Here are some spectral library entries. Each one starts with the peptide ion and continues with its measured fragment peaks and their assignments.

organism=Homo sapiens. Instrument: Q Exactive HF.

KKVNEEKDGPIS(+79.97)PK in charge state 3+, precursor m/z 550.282
101.108 5 a1
102.055 7 imm(E)
129.102 100 b2²⁺
130.086 4 y1-NH3
147.113 8 y1
175.119 3
183.149 5
214.119 4 int VN
222.160 4
226.155 8 y2-H2O
240.135 6
240.171 6 b2-NH3
244.093 4 int NE
244.165 30 y2
257.197 5 b2
313.186 7 y3-H3PO4
341.218 5
343.161 3 int VNE
373.136 4 int NEE
412.237 5 y8-H3PO4²⁺
426.270 4 y4-H3PO4
438.271 7
439.275 8
452.267 7
453.914 4
459.589 5
465.256 4
467.754 8
477.258 5 b8-H2O²⁺
477.750 4 b8-NH3²⁺
501.255 13
505.943 4
506.277 5
511.620 4
511.948 24
517.623 22 precursor-H3PO4³⁺
517.958 23 precursor-H3PO4³⁺ iso1
523.324 9 y5-H3PO4
532.274 5
563.233 6
564.237 8
580.346 26 y6-H3PO4
598.304 8 y11-H3PO4²⁺
598.803 10 y11-H3PO4²⁺ iso1
599.353 6 b5
621.302 3 y5
622.336 4
639.327 5
647.837 22 y12-H3PO4²⁺
654.352 4 b12-H3PO4²⁺
678.319 7 y6
695.372 33 y7-H3PO4
702.879 8 b13-H3PO4²⁺
703.372 7 b13-H3PO4²⁺ iso1
711.368 6 b6-NH3
711.883 31 y13-H3PO4²⁺
715.327 3
728.394 11 b6
793.348 8 y7
823.467 10 y8-H3PO4
848.427 4
952.520 4
1081.546 3 y10-H3PO4
1195.593 4 y11-H3PO4
Match probability: 0.99